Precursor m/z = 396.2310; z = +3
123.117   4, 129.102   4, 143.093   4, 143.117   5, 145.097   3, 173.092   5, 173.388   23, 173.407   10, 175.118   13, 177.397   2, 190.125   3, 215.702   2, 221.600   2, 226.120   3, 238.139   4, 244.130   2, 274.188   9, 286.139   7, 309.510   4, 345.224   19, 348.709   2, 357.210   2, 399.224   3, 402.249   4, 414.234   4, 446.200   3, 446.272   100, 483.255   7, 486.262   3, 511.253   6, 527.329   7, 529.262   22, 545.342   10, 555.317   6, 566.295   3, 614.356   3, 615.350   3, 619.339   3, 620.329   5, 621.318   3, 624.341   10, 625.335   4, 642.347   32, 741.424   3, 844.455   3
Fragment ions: y1 +R 175.118, y2 +V 274.188, y3 +A 345.224, y4 +T 446.272, y5 +V 545.342, b2 +DK 244.130, b3 +L 357.210, b4 +G 414.234, b5 +D 529.262, b6 +L 642.347, b7 +V 741.424, y5-H2O 527.329, b2-H2O 226.120, b5-H2O 511.253, b6-H2O 624.341, a6 614.356, int TA-CO 145.097, int TA 173.092, int LGD 286.139, int LGDL 399.224
Putative peptide: DKLGDLVTAVR
How sure: near certain
Alternative assignments: nothing close
Matched intensity: 70%; Cleavages seen: 9 of 10; Protein: Phospho-2-dehydro-3-deoxyheptonate aldolase (aroH1, A0A0D8FY20); Taxon: Ferrimicrobium acidiphilum; Residues the ladder does not order: D1-K2

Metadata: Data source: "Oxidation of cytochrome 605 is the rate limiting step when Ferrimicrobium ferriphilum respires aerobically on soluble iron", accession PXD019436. The sample material stems from Ferrimicrobium acidiphilum DSM 19497. Sample conditions: run type: fraction series; strain: DSM 19497; material: cells; fraction: basic reverse phase fraction 09. For digestion, trypsin was used. Instrument = Orbitrap Fusion; fragmentation = HCD.